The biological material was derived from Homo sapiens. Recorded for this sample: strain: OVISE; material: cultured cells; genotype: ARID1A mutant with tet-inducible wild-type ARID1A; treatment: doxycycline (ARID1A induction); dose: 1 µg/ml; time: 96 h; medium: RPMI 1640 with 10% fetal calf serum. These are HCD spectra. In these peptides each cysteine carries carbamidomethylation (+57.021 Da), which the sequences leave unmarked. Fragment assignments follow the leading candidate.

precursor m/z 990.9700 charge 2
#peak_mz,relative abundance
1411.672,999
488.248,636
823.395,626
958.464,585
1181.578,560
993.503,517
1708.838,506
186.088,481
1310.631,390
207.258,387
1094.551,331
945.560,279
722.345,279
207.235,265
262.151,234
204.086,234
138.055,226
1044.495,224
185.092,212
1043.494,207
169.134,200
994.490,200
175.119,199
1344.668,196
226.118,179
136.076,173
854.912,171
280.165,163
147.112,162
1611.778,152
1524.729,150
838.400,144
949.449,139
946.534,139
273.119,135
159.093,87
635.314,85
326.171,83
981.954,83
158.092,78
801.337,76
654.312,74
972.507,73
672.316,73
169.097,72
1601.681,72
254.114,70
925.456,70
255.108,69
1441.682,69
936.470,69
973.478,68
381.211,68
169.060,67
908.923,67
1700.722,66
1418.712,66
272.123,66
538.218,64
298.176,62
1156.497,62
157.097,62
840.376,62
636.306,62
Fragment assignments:
y1: 175.119
y2: 262.151
y4: 488.248
y5: 635.314
y6: 722.345
y7: 823.395
y8: 936.470
y9: 993.503
y10: 1094.551
y11: 1181.578
y12: 1310.631
y13: 1411.672
y14: 1524.729
y15: 1611.778
y16: 1708.838
y16++: 854.912
b2: 186.088
b3: 273.119
y18-NH3++: 925.456
b2-NH3: 169.060
b3-H2O: 255.108
b7-NH3: 654.312
a2: 158.092
int SP-CO: 157.097
int SP: 185.092
int SPS-H2O: 254.114
int SPS: 272.123
int PSI-H2O: 280.165
int PSI: 298.176
Candidate sequences:
  NASPSITESTGITSFPESR (90%)
Modifications: none; Formula: C83H133N23O33; Monoisotopic mass: 1979.9436 Da; Share of listed intensity explained: 59%; Bond coverage: 16 of 18; Organism: Homo sapiens; Neutral mass: 1979.925 Da; Residues the ladder does not order: N1-A2, P16-E17